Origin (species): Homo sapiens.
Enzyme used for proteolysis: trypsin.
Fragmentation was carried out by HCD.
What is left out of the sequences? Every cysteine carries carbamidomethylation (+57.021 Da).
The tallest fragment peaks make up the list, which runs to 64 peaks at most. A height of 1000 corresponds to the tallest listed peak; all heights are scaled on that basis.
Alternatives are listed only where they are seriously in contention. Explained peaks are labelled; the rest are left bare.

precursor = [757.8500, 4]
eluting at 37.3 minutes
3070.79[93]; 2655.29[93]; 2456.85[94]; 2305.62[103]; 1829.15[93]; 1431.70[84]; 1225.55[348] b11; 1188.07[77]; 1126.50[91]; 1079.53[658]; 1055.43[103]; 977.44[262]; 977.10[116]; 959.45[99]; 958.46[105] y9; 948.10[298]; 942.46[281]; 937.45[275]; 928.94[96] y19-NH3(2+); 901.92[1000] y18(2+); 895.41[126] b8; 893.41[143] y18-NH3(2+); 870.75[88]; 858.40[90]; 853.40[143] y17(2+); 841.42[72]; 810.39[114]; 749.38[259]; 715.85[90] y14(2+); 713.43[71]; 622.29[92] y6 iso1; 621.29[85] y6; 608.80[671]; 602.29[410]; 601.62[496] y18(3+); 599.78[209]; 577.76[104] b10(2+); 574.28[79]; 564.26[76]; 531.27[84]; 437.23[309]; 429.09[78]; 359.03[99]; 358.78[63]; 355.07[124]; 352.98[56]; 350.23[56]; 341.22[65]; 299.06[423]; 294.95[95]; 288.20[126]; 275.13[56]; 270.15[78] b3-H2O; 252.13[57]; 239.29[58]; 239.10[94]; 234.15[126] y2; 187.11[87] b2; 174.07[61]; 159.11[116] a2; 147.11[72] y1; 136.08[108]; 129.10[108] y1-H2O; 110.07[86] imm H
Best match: VSTMNHPQMQAPSGMNGTSLSHLSNGESK as its M+1 isotope
ID confidence: 0.90
Modified residues: none; Monoisotopic mass: 3026.3644 Da; Backbone bonds with an ion: 10 of 28; Observed mass: 3027.371 Da (M+1 peak)